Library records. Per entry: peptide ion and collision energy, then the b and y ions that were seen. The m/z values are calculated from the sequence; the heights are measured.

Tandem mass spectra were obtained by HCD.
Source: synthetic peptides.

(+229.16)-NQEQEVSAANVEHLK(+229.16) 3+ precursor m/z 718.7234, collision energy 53
313.713 4 y3^2+
344.213 66 b1
376.276 83 y1
472.272 84 b2
489.360 61 y2
601.314 100 b3
626.419 9 y3
729.373 71 b4
858.415 72 b5
957.484 11 b6
1044.516 5 b7

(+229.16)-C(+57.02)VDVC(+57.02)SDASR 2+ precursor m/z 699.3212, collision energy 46
175.119 60 y1
262.151 8 y2
333.188 68 y3
390.201 46 b1
448.215 4 y4
489.269 13 b2
535.247 6 y5
604.296 100 b3
695.278 5 y6
703.365 24 b4
794.346 25 y7
863.395 4 b5
909.373 4 y8
1008.441 4 y9
1065.454 7 b7

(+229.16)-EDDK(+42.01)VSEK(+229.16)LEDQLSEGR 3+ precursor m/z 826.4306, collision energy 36
175.119 21 y1
232.140 69 y2
359.213 20 b1
361.183 8 y3
448.215 14 y4
474.240 44 b2
561.299 10 y5
589.267 74 b3
689.358 100 y6
702.388 33 y10^2+
716.390 34 b8^2+
759.372 38 b4
766.910 6 y11^2+
772.932 16 b9^2+
804.385 25 y7
810.426 22 y12^2+
837.454 17 b10^2+
858.441 30 b5
859.960 13 y13^2+
894.967 83 b11^2+
933.427 13 y8
945.013 40 y14^2+
958.996 23 b12^2+
1002.526 19 y15^2+
1015.538 9 b13^2+
1046.511 20 y9
1059.054 8 b14^2+
1060.039 7 y16^2+
1074.515 13 b7
1123.576 8 b15^2+

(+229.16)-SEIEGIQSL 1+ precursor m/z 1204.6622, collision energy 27
317.202 5 b1
347.193 2 y3
446.245 24 b2
559.329 35 b3
646.341 1 y6
688.371 65 b4
745.393 42 b5
759.425 2 y7
858.477 100 b6
986.536 70 b7
1073.568 34 b8

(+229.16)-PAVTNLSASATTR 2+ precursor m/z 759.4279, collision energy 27
175.119 53 y1
276.167 9 y2
377.214 5 y3
398.260 69 b2
448.251 7 y4
497.328 100 b3
535.283 7 y5
598.376 22 b4
606.321 12 y6
693.353 26 y7
712.419 24 b5
806.437 14 y8
825.503 24 b6
912.535 11 b7
920.480 16 y9
983.572 12 b8
1021.527 60 y10
1070.604 8 b9
1120.596 22 y11
1141.641 12 b10
1191.633 16 y12
1242.689 6 b11
1343.737 10 b12

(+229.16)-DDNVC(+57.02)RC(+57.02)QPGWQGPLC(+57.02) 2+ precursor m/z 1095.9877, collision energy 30
179.048 33 y1
292.133 11 y2
345.197 35 b1
389.185 48 y3
446.207 59 y4
460.224 72 b2
574.267 35 y5
639.282 12 b8^2+
673.335 19 b4
716.319 21 b10^2+
760.345 5 y6
809.359 33 y13^2+
833.366 7 b5
873.388 100 b12^2+
901.899 70 b13^2+
914.419 61 y8
950.425 23 b14^2+
989.467 10 b6
1006.967 86 b15^2+
1042.477 6 y9
1149.498 9 b7
1277.556 49 b8
1358.609 6 y11
1374.609 3 b9
1431.631 6 b10
1518.640 8 y12
1617.710 20 y13
1731.751 17 y14
1745.769 12 b12
1802.790 7 b13
1846.778 6 y15

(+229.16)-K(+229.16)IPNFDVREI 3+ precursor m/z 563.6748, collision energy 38
132.102 1 y1
294.218 24 b1^2+
350.760 26 b2^2+
417.246 2 y3
456.308 10 b4^2+
495.256 1 y8^2+
516.314 63 y4
529.842 5 b5^2+
587.355 100 b6^2+
631.341 2 y5
636.889 7 b7^2+
700.512 3 b2
778.409 2 y6
892.452 3 y7
989.505 18 y8
1102.589 3 y9

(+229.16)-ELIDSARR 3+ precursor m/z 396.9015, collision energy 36
175.119 66 y1
201.632 2 y3^2+
245.148 100 y4^2+
302.662 3 y5^2+
331.220 14 y2
359.213 71 b1
402.257 3 y3
415.746 9 y7^2+
472.297 55 b2
489.289 7 y4
507.793 5 b7^2+
585.381 10 b3
604.316 5 y5
700.408 29 b4
787.440 3 b5

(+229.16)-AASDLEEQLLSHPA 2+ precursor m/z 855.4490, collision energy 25
187.108 16 y2
324.167 17 y3
411.199 8 y4
574.303 11 b4
762.399 100 b12^2+
810.925 7 b13^2+
816.430 13 b6
1299.699 16 b10
1386.731 25 b11

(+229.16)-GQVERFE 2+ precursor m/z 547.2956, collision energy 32
148.060 15 y1
295.129 28 y2
400.235 100 b5^2+
415.250 18 b2
451.230 25 y3
473.769 21 b6^2+
514.319 45 b3
643.361 53 b4
679.341 10 y5
807.400 9 y6

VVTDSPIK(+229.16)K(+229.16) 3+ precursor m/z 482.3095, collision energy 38
199.144 22 b2
300.192 1 b3
367.270 12 y2^2+
376.276 19 y1
423.812 8 y3^2+
472.339 64 y4^2+
515.855 100 y5^2+
573.368 27 y6^2+
623.892 94 y7^2+
673.426 11 y8^2+
733.534 3 y2
943.670 1 y4